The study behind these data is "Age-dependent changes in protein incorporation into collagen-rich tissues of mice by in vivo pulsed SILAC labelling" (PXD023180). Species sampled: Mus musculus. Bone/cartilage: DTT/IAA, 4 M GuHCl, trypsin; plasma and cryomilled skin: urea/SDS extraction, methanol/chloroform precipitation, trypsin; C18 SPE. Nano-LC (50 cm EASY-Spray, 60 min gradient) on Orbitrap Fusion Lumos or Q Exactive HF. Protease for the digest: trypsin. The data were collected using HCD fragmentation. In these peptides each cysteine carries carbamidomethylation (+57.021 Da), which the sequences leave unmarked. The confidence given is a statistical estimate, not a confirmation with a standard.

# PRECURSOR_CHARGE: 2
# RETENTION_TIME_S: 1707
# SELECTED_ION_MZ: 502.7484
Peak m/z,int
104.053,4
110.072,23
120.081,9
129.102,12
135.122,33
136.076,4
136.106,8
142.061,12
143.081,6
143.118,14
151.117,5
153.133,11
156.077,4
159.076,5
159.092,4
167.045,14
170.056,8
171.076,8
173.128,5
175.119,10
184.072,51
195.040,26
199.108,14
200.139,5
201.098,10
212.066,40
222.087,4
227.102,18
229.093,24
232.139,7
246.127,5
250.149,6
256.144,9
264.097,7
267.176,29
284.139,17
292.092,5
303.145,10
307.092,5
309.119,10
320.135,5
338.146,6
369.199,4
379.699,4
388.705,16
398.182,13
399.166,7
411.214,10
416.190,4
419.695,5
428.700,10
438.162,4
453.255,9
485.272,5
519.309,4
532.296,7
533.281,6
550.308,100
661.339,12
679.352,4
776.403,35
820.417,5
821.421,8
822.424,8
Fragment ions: 153.133 is y1 +K(+6) | 267.176 is y2 +N | 453.255 is y3 +W | 550.308 is y4 +P | 679.352 is y5 +E | 776.403 is y6 +P | 388.705 is y6^2 | 229.093 is b2 +NN | 135.122 is y1-H2O | 136.106 is y1-NH3 | 250.149 is y2-NH3 | 532.296 is y4-H2O | 533.281 is y4-NH3 | 661.339 is y5-H2O | 379.699 is y6-H2O^2 | 212.066 is b2-NH3 | 309.119 is b3-NH3 | 438.162 is b4-NH3 | 201.098 is a2 | 199.108 is PE-CO internal | 227.102 is PE internal | 256.144 is PW-CO internal | 284.139 is PW internal | 398.182 is PWN internal | 159.092 is imm. W
Suggested sequence: NNPEPWNK(+6) (confidence 0.99)
PTMs: a heavy SILAC label on K8
Molecular formula: C38[13C]6H63N13O14
Explained intensity: 56%
Bonds covered: 6 of 7
From protein: Cytochrome c oxidase subunit NDUFA4 (Ndufa4, Q62425)
Location: 49-56
Organism: Mus musculus
Stretches of unproven order: none